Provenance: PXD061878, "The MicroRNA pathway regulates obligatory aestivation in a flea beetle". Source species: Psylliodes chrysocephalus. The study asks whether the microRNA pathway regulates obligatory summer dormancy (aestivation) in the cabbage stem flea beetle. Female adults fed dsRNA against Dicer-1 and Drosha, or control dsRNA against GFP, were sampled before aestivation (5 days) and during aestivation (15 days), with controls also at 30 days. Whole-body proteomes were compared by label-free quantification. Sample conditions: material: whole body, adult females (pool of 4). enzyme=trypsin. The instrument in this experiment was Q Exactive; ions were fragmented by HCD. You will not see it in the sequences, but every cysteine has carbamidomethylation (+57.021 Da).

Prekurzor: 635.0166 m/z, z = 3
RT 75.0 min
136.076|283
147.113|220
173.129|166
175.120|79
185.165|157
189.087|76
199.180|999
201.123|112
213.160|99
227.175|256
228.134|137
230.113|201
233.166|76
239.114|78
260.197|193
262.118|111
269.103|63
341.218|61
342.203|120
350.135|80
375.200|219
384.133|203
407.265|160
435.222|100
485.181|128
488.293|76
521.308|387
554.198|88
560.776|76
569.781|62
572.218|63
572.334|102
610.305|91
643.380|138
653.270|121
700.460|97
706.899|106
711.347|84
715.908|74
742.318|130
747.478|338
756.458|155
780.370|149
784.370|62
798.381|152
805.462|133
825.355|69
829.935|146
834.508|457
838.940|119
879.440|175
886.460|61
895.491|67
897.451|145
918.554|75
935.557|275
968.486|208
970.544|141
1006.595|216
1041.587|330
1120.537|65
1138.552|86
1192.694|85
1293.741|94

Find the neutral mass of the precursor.
1902.028 Da, where the mass equals 3 times (m/z − 1.00728).

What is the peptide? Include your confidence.
LIDMHTSVATSLLNFIK
Assignment confidence: firm, 99%

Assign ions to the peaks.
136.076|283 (?)
147.113|220 (y1)
173.129|166 (int. SL-CO)
175.120|79 (?)
185.165|157 (?)
189.087|76 (int. TS)
199.180|999 (a2)
201.123|112 (int. SL)
213.160|99 (?)
227.175|256 (b2)
228.134|137 (int. LN)
230.113|201 (?)
233.166|76 (?)
239.114|78 (int. HT)
260.197|193 (y2)
262.118|111 (int. NF)
269.103|63 (?)
341.218|61 (int. LLN)
342.203|120 (b3)
350.135|80 (?)
375.200|219 (int. LNF)
384.133|203 (int. DMH)
407.265|160 (y3)
435.222|100 (?)
485.181|128 (int. DMHT)
488.293|76 (?)
521.308|387 (y4)
554.198|88 (?)
560.776|76 (?)
569.781|62 (b11-H2O 2+)
572.218|63 (?)
572.334|102 (?)
610.305|91 (b5)
643.380|138 (?)
653.270|121 (?)
700.460|97 (?)
706.899|106 (y13-H2O 2+)
711.347|84 (b6)
715.908|74 (y13 2+)
742.318|130 (?)
747.478|338 (y6)
756.458|155 (?)
780.370|149 (b7-H2O)
784.370|62 (?)
798.381|152 (b7)
805.462|133 (?)
825.355|69 (?)
829.935|146 (y15-H2O 2+)
834.508|457 (y7)
838.940|119 (y15 2+)
879.440|175 (b8-H2O)
886.460|61 (?)
895.491|67 (?)
897.451|145 (b8)
918.554|75 (?)
935.557|275 (y8)
968.486|208 (b9)
970.544|141 (?)
1006.595|216 (y9)
1041.587|330 (?)
1120.537|65 (?)
1138.552|86 (b11-H2O)
1192.694|85 (y11)
1293.741|94 (y12)

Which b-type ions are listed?
b2, b3, b5, b6, b7, b8 and b9.

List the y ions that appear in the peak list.
y1, y2, y3, y4, y6, y7, y8, y9, y11, y12, y13 and y15.

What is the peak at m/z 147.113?
That peak, m/z 147.113, is y1: the last residue (K), charge 1+.

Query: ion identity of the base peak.
Peak m/z 199.180 -> a2: the first 2 residues (LI), charge 1+, minus CO.